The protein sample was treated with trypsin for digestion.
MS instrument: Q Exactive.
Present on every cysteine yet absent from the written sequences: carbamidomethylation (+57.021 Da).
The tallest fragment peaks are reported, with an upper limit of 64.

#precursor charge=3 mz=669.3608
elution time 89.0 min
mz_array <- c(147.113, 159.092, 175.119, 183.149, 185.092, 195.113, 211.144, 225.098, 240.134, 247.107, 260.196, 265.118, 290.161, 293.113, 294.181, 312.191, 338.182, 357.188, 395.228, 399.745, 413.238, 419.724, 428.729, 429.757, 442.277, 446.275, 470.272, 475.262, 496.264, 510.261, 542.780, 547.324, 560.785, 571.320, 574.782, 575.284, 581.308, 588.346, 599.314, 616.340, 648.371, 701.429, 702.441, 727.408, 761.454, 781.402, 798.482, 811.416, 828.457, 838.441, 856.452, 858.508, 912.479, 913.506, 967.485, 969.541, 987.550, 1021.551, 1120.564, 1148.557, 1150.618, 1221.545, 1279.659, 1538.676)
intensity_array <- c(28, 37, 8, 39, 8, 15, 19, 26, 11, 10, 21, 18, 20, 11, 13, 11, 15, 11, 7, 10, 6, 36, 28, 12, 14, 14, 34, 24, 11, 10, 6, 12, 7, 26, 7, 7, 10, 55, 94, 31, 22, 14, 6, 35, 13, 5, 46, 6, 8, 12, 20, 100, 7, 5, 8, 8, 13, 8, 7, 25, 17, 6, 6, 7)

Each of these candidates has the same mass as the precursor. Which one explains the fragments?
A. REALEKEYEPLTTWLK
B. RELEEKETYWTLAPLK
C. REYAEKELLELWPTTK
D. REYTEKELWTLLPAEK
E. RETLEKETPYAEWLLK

Answer: A
Tally of matched b and y ions: 20 for A, 2 for B, 3 for C, 1 for D and 3 for E.

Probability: 99%
What each peak is: 147.113 (y1); 159.092 (immonium W); 183.149 (PL-CO internal); 211.144 (PL internal); 260.196 (y2); 265.118 (EY-CO internal); 293.113 (EY internal); 294.181 (PLT-H2O internal); 312.191 (PLT internal); 357.188 (b3); 413.238 (PLTT internal); 419.724 (b7-H2O^2+); 428.729 (b7^2+); 429.757 (y7^2+); 442.277 (a4); 446.275 (y3); 470.272 (b4); 510.261 (b8^2+); 547.324 (y4); 571.320 (a5); 574.782 (b9^2+); 575.284 (b9^2+ M+1); 581.308 (b5-H2O); 599.314 (b5); 648.371 (y5); 727.408 (b6); 761.454 (y6); 828.457 (a7); 838.441 (b7-H2O); 856.452 (b7); 858.508 (y7); 969.541 (y8-H2O); 987.550 (y8); 1120.564 (a9); 1148.557 (b9); 1150.618 (y9); 1279.659 (y10)